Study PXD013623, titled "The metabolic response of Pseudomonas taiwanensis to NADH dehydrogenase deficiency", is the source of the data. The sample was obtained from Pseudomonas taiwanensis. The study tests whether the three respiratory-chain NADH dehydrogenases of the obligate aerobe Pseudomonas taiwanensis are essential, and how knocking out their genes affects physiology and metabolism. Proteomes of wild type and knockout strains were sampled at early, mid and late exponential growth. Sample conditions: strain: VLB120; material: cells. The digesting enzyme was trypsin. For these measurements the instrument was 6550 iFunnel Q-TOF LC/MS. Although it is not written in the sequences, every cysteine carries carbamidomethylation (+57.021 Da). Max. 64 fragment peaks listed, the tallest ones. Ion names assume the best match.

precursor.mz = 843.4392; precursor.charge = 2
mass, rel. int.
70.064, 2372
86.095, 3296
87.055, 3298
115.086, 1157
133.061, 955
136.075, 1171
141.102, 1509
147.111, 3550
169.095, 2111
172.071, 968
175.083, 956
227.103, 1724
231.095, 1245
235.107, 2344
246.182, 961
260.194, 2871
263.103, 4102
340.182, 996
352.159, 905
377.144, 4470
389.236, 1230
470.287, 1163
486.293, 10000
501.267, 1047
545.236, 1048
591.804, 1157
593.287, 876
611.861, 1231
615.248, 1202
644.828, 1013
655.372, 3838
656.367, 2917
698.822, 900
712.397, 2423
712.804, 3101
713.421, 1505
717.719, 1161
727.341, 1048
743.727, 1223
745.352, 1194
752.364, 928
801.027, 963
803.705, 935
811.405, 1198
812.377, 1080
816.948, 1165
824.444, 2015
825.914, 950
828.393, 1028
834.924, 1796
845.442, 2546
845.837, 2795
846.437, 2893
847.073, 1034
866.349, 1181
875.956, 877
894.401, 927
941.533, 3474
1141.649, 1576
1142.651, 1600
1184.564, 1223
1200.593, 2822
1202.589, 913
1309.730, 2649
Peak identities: 147.111 -> y1; 260.194 -> y2; 389.236 -> y3; 486.293 -> y4; 713.421 -> y6; 941.533 -> y8; 1141.649 -> y10; 1309.730 -> y12; 655.372 -> y12(2+); 712.397 -> y13(2+); 263.103 -> b2; 377.144 -> b3; 545.236 -> b5; 745.352 -> b7; 1200.593 -> b11; 824.444 -> y7-18; 615.248 -> b6-17; 727.341 -> b7-18; 235.107 -> a2; 834.924 -> precursor-17(2+); 227.103 -> PE internal; 70.064 -> imm(P); 86.095 -> imm(L/I); 87.055 -> imm(N); 1142.651 -> y10 iso1
Plausible peptides:
1) DFNPASLVEQVPELK	almost certain, 99%
Calculated monoisotopic mass: 1684.8672 Da | Precursor mass error: -2.0 ppm | Share of listed intensity explained: 57% | Bond coverage: 9 of 14 | Source protein: Type VI secretion system contractile sheath small subunit (tssB, A0ABR6V4B1) | Measured neutral mass: 1684.864 Da | Order not shown by the fragments: D1-F2, P4-A5, S6-L7, V8-E9, Q10-V11